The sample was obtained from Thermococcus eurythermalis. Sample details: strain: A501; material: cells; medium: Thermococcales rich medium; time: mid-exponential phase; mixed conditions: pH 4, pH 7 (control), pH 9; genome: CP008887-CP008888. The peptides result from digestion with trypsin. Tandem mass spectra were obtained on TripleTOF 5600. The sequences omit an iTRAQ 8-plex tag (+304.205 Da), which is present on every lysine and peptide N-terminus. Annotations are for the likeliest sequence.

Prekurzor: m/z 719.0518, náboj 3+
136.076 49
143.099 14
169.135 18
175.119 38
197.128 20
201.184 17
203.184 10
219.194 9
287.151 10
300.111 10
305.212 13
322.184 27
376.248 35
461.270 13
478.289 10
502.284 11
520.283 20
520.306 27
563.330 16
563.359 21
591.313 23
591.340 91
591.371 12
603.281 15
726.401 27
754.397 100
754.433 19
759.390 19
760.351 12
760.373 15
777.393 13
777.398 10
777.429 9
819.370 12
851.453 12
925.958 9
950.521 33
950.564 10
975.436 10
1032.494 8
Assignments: 175.119 = y1 +R; 478.289 = y3 +FR; 777.398 = y6 +PSD; 376.248 = b1 +A; 520.306 = b3 +SG; 591.340 = b4 +A; 754.397 = b5 +Y; 851.453 = b6 +P; 950.521 = b7 +V; 759.390 = y6-H2O; 760.373 = y6-NH3; 502.284 = b3-H2O; 726.401 = a5; 169.135 = int. PV-CO; 197.128 = int. PV; 603.281 = int. PSDFR; 136.076 = imm(Y); 305.212 = intact tag
Candidate: ASGAYPVIVSEPSDFRR
How sure: 99%
Alternative assignments: none
Calculated mass: 2154.1376 Da
Error: -1.9 ppm
Backbone bonds with an ion: 9 of 16
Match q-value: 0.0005
Protein match: L-threonine 3-dehydrogenase (tdh, A0A097QUJ1)
Position in protein: 189-205
Observed mass: 2154.134 Da
Order not fixed by the main ion series: S2-G3, I8-E11, P12-D14, F15-R16